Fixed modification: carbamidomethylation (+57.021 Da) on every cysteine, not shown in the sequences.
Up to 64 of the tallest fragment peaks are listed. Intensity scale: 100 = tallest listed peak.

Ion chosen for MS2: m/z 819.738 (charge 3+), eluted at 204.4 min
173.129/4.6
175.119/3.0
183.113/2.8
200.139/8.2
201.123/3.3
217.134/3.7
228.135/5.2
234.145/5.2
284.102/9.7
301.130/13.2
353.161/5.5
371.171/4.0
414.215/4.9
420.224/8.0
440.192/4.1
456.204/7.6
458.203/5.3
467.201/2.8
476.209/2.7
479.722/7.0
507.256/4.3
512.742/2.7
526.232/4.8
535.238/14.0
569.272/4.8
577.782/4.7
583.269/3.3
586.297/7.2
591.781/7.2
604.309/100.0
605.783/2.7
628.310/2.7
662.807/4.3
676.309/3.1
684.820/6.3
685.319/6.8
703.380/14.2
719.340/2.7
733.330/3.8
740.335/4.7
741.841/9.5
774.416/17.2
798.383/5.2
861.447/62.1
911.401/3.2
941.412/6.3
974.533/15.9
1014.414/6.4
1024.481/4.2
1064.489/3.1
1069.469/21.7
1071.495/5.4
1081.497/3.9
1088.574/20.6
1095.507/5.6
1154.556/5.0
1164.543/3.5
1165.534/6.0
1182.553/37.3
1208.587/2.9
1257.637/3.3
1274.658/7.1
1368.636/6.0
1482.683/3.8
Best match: TGPFAEHSNQLWNISAVPSWSK as its M+1 isotope (prob. 0.90)
Molecular formula: C112H162N30O33
Theoretical neutral mass: 2455.1921 Da
Stretches of unproven order: T1-H7, S8-N9, S21-K22
Annotation:
| m/z | ion |
|---|---|
| 234.145 | y2 |
| 420.224 | y3 |
| 507.256 | y4 |
| 604.309 | y5 |
| 703.380 | y6 |
| 774.416 | y7 |
| 861.447 | y8 |
| 974.533 | y9 |
| 1088.574 | y10 |
| 1274.658 | y11 |
| 740.335 | b7 |
| 941.412 | b9 |
| 1069.469 | b10 |
| 535.238 | b10^2 |
| 1182.553 | b11 |
| 591.781 | b11^2 |
| 1368.636 | b12 |
| 684.820 | b12^2 |
| 1482.683 | b13 |
| 741.841 | b13^2 |
| 798.383 | b14^2 |
| 586.297 | y5-18 |
| 1257.637 | y11-17 |
| 526.232 | b10-18^2 |
| 1164.543 | b11-18 |
| 1165.534 | b11-17 |
| 583.269 | b11-17^2 |
| 676.309 | b12-17^2 |
| 733.330 | b13-17^2 |
| 228.135 | a3 |
| 1154.556 | a11 |
| 173.129 | IS-28 internal |
| 183.113 | IS-18 internal |
| 201.123 | IS internal |
| 301.130 | WN internal |
| 353.161 | PSW-18 internal |
| 371.171 | PSW internal |
| 414.215 | LWN internal |
| 458.203 | PSWS internal |
| 467.201 | HSNQ internal |
| 685.319 | b12^2 isotope |

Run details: Taxonomy: Homo sapiens. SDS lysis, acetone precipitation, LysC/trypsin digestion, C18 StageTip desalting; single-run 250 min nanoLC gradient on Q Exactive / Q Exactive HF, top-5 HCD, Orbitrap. Sample conditions: material: high-grade serous ovarian tumour tissue; clinical group: high-grade serous ovarian cancer. The protease here was trypsin. Which fragmentation method? HCD.